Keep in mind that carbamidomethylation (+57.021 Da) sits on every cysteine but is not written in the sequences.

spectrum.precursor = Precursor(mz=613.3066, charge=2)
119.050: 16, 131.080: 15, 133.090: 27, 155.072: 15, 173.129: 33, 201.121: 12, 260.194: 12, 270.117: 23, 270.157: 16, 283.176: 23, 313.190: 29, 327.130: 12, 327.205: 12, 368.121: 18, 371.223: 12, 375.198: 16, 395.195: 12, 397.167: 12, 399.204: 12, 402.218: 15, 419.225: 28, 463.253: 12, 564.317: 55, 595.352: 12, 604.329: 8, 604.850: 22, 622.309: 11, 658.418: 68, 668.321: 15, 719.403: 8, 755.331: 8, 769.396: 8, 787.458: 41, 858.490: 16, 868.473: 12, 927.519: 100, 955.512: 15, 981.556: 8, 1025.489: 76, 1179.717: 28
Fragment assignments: y2 +LK (260.194), y6 (658.418), y7 +E (787.458), y8 +A (858.490), y9 +S[Phospho] (1025.489), b2 +SI (201.121), b3 +S[Phospho] (368.121), y9-H3PO4 (927.519), a2 (173.129), precursor-H3PO4++ (564.317)
Proposed peptide: SIS[Phospho]AEGLDLLK - high
Mods: phosphorylation on S3; Chemical formula: C50H89N12O21P; Calculated monoisotopic mass: 1224.6003 Da; Mass error: -1.3 ppm; Order not fixed by the main ion series: S1-I2, G6-L9, L10-K11

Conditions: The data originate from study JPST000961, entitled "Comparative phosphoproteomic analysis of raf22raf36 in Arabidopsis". Organism(s): Arabidopsis thaliana. The protease here was trypsin. Instrument | TripleTOF 5600.